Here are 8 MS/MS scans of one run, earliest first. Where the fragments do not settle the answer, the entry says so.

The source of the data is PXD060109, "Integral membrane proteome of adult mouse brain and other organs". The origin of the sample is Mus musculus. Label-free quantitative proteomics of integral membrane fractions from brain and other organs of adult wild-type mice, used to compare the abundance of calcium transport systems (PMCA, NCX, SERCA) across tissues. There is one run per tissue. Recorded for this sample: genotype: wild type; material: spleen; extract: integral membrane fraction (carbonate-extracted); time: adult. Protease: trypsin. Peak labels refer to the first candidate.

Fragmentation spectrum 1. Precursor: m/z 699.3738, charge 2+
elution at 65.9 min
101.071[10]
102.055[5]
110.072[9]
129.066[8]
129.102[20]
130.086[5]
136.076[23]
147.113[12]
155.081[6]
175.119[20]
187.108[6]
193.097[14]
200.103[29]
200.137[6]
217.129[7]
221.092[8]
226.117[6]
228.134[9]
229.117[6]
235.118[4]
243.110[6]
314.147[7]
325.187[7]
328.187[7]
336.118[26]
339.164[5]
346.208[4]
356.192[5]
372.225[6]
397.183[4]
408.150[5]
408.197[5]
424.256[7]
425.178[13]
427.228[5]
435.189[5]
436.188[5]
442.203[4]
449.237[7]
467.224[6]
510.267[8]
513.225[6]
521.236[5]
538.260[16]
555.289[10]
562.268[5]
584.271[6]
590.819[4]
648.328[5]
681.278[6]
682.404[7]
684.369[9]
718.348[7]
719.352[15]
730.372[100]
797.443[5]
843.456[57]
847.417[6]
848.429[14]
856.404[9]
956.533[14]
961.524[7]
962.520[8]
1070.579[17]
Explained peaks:
101.071	a2
129.066	b2
129.102	y1-H2O
130.086	y1-NH3
147.113	y1
200.103	b3
200.137	y2-H2O
228.134	internal-NI
243.110	internal-QN
314.147	internal-AQN
346.208	y4
356.192	internal-QNI
425.178	b5-NH3
427.228	internal-AQNI
442.203	b5
538.260	b6-NH3
555.289	b6
590.819	y12-H2O²⁺
730.372	y8
843.456	y9
956.533	y10
1070.579	y11
Top hit: GAAQNIIPAS[Formyl]TGAAK
Reliability: low
Could also be: GAAQNIIPAST[Formyl]GAAK (very low)
The doubt is over which residue is modified.

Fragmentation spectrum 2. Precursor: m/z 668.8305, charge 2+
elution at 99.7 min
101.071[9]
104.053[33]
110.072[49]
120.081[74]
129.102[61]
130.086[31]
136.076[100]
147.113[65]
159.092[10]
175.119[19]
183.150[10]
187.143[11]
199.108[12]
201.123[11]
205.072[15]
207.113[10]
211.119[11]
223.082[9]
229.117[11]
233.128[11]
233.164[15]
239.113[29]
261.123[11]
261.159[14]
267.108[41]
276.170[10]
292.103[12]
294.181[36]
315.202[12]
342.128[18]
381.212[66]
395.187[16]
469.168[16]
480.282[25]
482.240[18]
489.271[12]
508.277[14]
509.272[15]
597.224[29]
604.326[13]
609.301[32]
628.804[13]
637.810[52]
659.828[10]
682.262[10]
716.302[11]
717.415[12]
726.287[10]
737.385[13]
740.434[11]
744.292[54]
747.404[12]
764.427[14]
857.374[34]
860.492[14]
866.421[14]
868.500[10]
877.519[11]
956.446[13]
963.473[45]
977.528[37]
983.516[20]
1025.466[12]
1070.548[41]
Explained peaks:
101.071	Q immonium
110.072	H immonium
120.081	F immonium
129.102	y1-H2O
130.086	y1-NH3
147.113	y1
233.164	internal-FL-CO
239.113	a2
261.159	internal-FL
267.108	b2
276.170	y2-H2O
294.181	y2
381.212	y3
469.168	b4
480.282	y4
597.224	b5
659.828	parent-H2O²⁺
716.302	a6
726.287	b6-H2O
740.434	y6
744.292	b6
857.374	b7
868.500	y7
956.446	b8
983.516	y8
1025.466	b9-H2O
1070.548	y9
Top hit: [Formyl]-THSDQFLVSFK
Reliability: low
Could also be: T[Formyl]HSDQFLVSFK (very low)
The doubt is over which residue is modified.

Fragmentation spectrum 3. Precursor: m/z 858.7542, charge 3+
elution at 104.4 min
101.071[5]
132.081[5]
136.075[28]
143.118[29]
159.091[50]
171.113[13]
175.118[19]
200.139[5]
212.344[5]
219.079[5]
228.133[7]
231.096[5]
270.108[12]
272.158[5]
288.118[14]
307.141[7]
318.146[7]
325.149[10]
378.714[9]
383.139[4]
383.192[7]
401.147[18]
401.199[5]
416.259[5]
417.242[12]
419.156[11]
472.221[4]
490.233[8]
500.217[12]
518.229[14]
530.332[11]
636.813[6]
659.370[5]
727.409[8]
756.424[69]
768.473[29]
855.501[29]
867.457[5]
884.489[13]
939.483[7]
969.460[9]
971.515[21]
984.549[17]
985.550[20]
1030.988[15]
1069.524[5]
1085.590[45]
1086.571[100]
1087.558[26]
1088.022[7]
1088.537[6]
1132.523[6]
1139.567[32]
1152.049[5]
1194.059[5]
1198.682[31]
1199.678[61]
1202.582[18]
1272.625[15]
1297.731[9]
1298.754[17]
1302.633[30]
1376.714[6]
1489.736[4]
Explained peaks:
101.071	Q immonium
136.075	Y immonium
143.118	a2
159.091	W immonium
171.113	b2
175.118	y1
231.096	internal-TE
272.158	b3
378.714	y6²⁺
383.192	b4-H2O
401.199	b4
417.242	y3
530.332	y4
636.813	y10²⁺
659.370	y5
727.409	b7
756.424	y6
867.457	y7-NH3
884.489	y7
939.483	b9
971.515	y8
1030.988	y17²⁺
1069.524	y9-NH3
1139.567	b11
1152.049	y19²⁺
1194.059	y20-NH3²⁺
1202.582	y20²⁺
1272.625	y10
1302.633	b12
Top hit: AVTELGRPDAEYWN[Deamidated]SQPEILER
Reliability: high

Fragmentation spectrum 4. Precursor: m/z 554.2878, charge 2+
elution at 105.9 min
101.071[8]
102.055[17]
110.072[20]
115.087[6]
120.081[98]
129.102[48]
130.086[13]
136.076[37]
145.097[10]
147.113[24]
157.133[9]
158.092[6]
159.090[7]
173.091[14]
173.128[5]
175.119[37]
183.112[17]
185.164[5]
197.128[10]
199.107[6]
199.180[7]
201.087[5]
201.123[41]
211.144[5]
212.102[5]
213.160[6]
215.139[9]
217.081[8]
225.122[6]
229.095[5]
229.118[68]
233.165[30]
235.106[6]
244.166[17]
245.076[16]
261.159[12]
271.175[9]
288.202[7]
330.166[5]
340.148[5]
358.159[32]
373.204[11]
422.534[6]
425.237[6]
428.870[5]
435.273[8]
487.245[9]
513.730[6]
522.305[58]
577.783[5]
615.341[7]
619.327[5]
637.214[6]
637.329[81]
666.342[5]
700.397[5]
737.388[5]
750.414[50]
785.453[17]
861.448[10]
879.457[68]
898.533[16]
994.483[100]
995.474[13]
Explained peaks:
102.055	E immonium
120.081	F immonium
158.092	y1-NH3
175.119	y1
201.123	a2
217.081	internal-DE-CO
229.118	b2
233.165	internal-FL-CO
235.106	internal-SF
245.076	internal-DE
261.159	internal-FL
271.175	y2-NH3
288.202	y2
330.166	a3
340.148	b3-H2O
358.159	b3
435.273	y3
522.305	y4
619.327	y5-H2O
637.329	y5
750.414	y6
861.448	y7-H2O
879.457	y7
994.483	y8
Top hit: IDEIDSFLR
Reliability: high

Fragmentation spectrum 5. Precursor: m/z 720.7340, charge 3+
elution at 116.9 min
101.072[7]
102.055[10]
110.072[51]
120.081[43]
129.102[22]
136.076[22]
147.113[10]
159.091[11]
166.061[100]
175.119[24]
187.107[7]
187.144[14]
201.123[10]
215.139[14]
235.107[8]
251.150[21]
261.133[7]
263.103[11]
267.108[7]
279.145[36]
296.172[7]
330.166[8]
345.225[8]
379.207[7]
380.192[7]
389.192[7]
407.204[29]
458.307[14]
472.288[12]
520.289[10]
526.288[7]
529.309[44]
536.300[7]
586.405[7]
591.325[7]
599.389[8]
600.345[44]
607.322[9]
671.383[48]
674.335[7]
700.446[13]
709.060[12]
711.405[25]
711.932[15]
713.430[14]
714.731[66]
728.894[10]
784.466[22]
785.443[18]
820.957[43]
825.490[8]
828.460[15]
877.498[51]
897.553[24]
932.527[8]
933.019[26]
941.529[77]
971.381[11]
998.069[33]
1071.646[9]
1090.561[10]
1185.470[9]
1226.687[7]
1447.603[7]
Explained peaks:
101.072	Q immonium
102.055	E immonium
110.072	H immonium
166.061	b1
175.119	y1
251.150	a2
261.133	b2-H2O
279.145	b2
345.225	y3
379.207	a3
389.192	b3-H2O
407.204	b3
458.307	y4
520.289	b4
586.405	y5
591.325	b5
674.335	b11²⁺
700.446	y6
714.731	parent-H2O³⁺
728.894	y12²⁺
785.443	y13²⁺
820.957	y14²⁺
877.498	y15²⁺
932.527	y16-H2O²⁺
933.019	y16-NH3²⁺
941.529	y16²⁺
998.069	y17²⁺
Top hit: [Formyl]-HLQLAIRNDEELNKLLGR
Reliability: fairly high

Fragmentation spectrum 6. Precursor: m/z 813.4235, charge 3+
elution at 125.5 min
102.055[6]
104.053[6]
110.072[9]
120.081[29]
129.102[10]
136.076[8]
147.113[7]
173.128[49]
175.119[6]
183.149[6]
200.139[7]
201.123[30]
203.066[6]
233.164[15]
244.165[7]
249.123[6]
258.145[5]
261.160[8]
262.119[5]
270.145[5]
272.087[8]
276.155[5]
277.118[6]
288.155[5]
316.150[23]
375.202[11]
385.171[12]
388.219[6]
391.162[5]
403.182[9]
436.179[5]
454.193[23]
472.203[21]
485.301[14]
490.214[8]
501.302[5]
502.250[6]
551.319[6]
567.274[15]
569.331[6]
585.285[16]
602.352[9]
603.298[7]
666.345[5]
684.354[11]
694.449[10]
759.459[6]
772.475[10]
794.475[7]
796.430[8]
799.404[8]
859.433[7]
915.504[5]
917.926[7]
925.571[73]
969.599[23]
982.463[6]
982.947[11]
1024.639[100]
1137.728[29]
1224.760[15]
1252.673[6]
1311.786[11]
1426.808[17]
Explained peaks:
102.055	E immonium
110.072	H immonium
120.081	F immonium
175.119	y1
249.123	a2
277.118	b2
391.162	b3
585.285	b10-NH3²⁺
772.475	y7
915.504	y16²⁺
1252.673	y11
Top hit: FENAFLS[Formyl]HVISQHQSLLGNIR
Reliability: very low

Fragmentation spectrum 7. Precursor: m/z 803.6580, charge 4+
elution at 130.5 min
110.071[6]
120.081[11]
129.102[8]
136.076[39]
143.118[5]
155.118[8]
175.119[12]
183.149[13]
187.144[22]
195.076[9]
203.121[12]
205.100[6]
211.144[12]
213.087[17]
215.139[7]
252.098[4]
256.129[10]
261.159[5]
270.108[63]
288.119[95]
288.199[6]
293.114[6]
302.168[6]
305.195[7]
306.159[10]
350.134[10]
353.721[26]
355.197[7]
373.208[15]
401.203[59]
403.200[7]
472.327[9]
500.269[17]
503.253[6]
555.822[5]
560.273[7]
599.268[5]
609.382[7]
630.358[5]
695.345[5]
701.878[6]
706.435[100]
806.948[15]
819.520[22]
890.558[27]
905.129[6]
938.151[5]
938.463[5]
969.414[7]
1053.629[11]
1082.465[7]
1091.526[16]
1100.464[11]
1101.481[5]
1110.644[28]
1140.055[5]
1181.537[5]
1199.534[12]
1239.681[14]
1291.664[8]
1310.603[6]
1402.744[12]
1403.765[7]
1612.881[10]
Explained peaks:
110.071	H immonium
136.076	Y immonium
175.119	y1
183.149	internal-PI-CO
211.144	internal-PI
213.087	b2-H2O
270.108	b3-H2O
288.119	b3
288.199	y2
293.114	internal-YE
305.195	y5²⁺
350.134	internal-YEG
353.721	y6²⁺
373.208	a4
401.203	b4
472.327	y4
500.269	b5
503.253	internal-PIYE
555.822	y10²⁺
560.273	internal-PIYEG
609.382	y5
701.878	y12²⁺
706.435	y6
806.948	y14²⁺
819.520	y7
890.558	y8
1053.629	y9
1110.644	y10
1239.681	y11
1402.744	y12
1612.881	y14
Top hit: [Formyl]-TTGIVMDSGDGVTHTVPIYEGYALPHAILR
Reliability: fairly high

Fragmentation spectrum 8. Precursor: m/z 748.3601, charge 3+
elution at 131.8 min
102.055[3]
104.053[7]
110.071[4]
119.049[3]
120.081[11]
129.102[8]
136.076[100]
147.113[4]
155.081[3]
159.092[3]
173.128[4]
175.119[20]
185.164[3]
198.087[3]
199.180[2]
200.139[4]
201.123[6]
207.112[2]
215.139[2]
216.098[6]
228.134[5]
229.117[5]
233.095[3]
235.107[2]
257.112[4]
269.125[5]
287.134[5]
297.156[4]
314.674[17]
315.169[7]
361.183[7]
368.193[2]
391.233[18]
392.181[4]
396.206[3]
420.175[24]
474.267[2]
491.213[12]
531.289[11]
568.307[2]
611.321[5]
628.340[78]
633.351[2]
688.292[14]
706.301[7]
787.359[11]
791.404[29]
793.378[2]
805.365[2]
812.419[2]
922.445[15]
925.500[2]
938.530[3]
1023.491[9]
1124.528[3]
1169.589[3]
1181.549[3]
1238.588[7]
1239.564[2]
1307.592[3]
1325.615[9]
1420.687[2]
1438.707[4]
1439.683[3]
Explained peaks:
104.053	M immonium
136.076	Y immonium
155.081	internal-PG
173.128	internal-TV-CO
175.119	y1
198.087	internal-NT-H2O
201.123	internal-TV
207.112	internal-YA-CO
216.098	internal-NT
229.117	a2
233.095	internal-TM
235.107	internal-YA
257.112	b2
269.125	internal-ANT-H2O
287.134	internal-ANT
314.674	y6²⁺
361.183	y3
392.181	a3
396.206	y7²⁺
420.175	b3
474.267	y4
491.213	b4
531.289	y5
628.340	y6
688.292	b6-H2O
706.301	b6
787.359	b7-H2O
791.404	y7
805.365	b7
922.445	y8
1023.491	y9
1238.588	y12
1307.592	y13-H2O
1325.615	y13
1420.687	y14-H2O
1438.707	y14
Top hit: [Formyl]-DLYANTVLSGGTTMYPGIADR
Reliability: low
Could also be: [Formyl]-DLYANTVLSGGTTMYPGLADR (low)
These differ only by I and L, which have the same mass.